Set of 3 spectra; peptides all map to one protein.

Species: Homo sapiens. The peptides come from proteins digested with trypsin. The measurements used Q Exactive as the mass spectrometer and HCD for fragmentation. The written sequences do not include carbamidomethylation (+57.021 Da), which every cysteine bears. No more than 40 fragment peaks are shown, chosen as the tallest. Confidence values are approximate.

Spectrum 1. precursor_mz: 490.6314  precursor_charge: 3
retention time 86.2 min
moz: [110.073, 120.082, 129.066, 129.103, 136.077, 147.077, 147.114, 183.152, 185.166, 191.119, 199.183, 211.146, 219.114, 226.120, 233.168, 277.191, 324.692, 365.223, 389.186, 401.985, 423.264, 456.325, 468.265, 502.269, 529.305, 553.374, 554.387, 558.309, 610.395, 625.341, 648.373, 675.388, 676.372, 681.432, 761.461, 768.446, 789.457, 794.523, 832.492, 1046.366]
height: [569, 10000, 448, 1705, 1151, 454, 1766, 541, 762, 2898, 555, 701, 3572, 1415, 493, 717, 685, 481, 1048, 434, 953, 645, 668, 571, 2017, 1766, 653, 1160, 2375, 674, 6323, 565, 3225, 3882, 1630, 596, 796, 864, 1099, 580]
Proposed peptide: KQ(+0.98)GTIFLAGPPLVK (confidence 0.95)
Matched peaks:
ion	m/z
y1	147.114
y4	456.325
y5	553.374
y5^2	277.191
y6	610.395
y7	681.432
y8	794.523
b5	529.305
b6	676.372
b7	789.457
y1-18	129.103
a6	648.373
a7	761.461
internal AG	129.066
internal PL-28	183.152
internal PL	211.146
internal AGP	226.120
internal GPPL	365.223
imm F	120.082

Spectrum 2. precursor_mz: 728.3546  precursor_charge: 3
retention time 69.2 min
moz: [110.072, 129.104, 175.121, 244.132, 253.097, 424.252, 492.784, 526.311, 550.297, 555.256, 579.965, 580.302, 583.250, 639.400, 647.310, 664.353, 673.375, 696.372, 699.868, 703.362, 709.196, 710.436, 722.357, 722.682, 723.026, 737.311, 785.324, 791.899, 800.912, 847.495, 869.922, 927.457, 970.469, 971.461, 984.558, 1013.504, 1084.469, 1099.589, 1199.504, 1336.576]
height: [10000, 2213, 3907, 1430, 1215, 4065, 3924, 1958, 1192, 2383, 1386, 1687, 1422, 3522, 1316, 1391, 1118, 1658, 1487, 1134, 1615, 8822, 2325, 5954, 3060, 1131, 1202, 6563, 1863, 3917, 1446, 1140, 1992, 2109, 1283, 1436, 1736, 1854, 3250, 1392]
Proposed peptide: SGVSDHW(+15.99)ALDDHHALHLTR (confidence 0.90)
Matched peaks:
ion	m/z
y1	175.121
y4	526.311
y5	639.400
y6	710.436
y7	847.495
y7^2	424.252
y8	984.558
y8^2	492.784
y9	1099.589
y9^2	550.297
y11^2	664.353
y12^2	699.868
y13^2	800.912
y16^2	970.469
y16^3	647.310
b3	244.132
b6	583.250
b7	785.324
b10	1084.469
b11	1199.504
b12	1336.576
b13^2	737.311
y13-18^2	791.899
a6	555.256
parent-18^3	722.357
parent-17^3	722.682
internal DH	253.097
imm H	110.072

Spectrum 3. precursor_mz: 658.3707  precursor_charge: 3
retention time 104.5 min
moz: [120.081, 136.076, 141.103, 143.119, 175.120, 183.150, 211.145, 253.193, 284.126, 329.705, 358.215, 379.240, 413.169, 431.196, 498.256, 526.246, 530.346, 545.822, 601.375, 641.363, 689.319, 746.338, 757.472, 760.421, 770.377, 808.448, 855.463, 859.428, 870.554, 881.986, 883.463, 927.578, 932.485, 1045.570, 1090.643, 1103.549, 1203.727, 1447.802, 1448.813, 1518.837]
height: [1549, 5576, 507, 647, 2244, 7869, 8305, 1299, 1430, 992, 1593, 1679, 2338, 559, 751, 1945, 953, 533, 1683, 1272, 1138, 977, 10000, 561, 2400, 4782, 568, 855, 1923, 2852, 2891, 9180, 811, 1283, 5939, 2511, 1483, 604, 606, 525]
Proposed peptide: PLFPADELYGIVGANLKR (confidence 0.99)
Matched peaks:
ion	m/z
y1	175.120
y4	530.346
y6^2	329.705
y7	757.472
y7^2	379.240
y8	870.554
y9	927.578
y10	1090.643
y10^2	545.822
y11	1203.727
y13	1447.802
y14	1518.837
y15^2	808.448
y16^2	881.986
b2	211.145
b3	358.215
b7	770.377
b8	883.463
b10	1103.549
a2	183.150
a8	855.463
internal PAD	284.126
internal PADE	413.169
internal FPAD	431.196
internal PADELY	689.319
imm F	120.081
imm Y	136.076
y13 iso1	1448.813

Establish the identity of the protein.
Methylcrotonoyl-CoA carboxylase beta chain, mitochondrial (MCCC2, Q9HCC0).

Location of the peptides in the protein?
KQGTIFLAGPPLVK (235-248), SGVSDHWALDDHHALHLTR (270-288), PLFPADELYGIVGANLKR (310-327).

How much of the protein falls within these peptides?
That is 51 of 563 residues, so 9%.